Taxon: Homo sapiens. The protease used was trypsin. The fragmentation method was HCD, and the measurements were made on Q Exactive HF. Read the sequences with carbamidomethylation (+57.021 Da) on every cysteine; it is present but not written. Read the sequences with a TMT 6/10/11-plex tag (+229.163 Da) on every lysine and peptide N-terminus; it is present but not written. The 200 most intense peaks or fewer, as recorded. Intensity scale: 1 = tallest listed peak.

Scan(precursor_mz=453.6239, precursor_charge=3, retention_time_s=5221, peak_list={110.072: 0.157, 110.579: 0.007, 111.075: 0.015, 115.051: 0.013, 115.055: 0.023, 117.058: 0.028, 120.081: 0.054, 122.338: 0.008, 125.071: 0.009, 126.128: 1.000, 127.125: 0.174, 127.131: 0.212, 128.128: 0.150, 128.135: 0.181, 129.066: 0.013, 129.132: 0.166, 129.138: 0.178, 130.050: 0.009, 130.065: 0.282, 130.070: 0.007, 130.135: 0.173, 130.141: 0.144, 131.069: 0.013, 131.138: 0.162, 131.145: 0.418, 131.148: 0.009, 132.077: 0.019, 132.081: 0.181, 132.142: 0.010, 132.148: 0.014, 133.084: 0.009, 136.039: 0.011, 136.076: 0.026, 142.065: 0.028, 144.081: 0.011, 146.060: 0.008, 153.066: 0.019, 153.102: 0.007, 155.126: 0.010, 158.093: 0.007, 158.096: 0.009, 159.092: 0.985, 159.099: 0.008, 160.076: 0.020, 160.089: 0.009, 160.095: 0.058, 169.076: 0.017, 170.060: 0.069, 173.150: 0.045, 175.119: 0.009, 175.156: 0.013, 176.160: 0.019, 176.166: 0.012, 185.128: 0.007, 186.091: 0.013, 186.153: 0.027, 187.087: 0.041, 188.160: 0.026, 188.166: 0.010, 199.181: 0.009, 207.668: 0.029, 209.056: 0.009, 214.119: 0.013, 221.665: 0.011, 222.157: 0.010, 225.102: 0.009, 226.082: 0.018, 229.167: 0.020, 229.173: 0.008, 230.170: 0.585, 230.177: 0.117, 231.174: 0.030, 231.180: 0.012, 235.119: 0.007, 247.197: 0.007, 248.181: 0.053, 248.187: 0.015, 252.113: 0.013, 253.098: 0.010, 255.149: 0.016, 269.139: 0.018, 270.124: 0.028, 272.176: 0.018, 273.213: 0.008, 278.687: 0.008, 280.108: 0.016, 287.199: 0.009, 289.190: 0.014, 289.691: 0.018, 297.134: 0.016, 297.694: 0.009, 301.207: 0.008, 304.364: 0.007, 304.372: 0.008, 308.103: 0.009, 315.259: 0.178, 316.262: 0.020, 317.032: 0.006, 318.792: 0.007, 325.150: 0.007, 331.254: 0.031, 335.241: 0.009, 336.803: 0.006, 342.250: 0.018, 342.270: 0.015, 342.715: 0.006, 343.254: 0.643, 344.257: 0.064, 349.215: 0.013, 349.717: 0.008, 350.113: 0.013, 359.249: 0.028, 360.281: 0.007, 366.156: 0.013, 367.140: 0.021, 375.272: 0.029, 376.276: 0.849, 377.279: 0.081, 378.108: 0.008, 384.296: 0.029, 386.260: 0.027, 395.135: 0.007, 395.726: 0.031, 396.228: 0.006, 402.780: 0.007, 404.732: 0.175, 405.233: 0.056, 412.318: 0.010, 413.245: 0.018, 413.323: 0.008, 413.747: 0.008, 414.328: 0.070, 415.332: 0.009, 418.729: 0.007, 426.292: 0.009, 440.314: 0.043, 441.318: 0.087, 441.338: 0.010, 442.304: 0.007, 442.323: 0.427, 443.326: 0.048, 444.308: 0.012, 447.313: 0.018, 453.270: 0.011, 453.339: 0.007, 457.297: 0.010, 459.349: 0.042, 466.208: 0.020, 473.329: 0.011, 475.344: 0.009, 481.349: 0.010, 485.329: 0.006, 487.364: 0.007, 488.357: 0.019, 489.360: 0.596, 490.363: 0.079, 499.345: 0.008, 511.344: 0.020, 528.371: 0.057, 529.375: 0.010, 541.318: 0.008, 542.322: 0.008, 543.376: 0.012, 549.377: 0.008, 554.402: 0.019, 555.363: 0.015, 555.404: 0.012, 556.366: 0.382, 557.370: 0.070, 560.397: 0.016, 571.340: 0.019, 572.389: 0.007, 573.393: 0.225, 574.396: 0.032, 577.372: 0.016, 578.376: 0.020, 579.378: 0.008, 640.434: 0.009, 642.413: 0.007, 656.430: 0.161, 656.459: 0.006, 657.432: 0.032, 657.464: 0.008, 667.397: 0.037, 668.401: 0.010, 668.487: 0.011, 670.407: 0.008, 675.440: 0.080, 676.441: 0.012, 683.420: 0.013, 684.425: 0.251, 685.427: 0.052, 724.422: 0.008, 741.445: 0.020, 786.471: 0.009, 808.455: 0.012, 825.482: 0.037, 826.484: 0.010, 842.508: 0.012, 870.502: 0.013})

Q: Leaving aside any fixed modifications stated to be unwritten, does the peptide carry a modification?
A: No, nothing to report.

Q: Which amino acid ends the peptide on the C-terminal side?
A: K (lysine).

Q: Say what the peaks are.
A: {"126.128": "tag reporter", "127.125": "tag reporter", "127.131": "tag reporter", "128.128": "tag reporter", "128.135": "tag reporter", "129.132": "tag reporter", "129.138": "tag reporter", "130.135": "tag reporter", "130.141": "tag reporter", "131.138": "tag reporter", "131.145": "tag reporter", "131.148": "tag reporter", "159.092": "imm. W", "214.119": "internal-VN", "230.170": "intact tag", "231.174": "intact tag isotope", "315.259": "a1", "316.262": "a1 isotope", "343.254": "b1", "344.257": "b1 isotope", "359.249": "y1-NH3", "376.276": "y1", "377.279": "y1 isotope", "414.328": "a2", "415.332": "a2 isotope", "442.323": "b2", "443.326": "b2 isotope", "489.360": "y2", "490.363": "y2 isotope", "528.371": "a3", "529.375": "a3 isotope", "556.366": "b3", "557.370": "b3 isotope", "656.430": "a4", "657.432": "y3-H2O", "667.397": "b4-NH3", "668.401": "b4-NH3 isotope", "675.440": "y3", "676.441": "y3 isotope", "684.425": "b4", "685.427": "b4 isotope", "786.471": "y4-NH3", "842.508": "a5", "870.502": "b5"}

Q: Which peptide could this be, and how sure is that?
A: LVNQWIK
Chance of being right: 99%

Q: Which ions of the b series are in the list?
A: b1, b2, b3, b4 and b5.

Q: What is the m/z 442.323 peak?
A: At m/z 442.323: b2, corresponding to the first 2 residues (LV), charge 1+.

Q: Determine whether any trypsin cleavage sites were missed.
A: None.

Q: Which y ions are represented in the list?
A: y1, y2 and y3.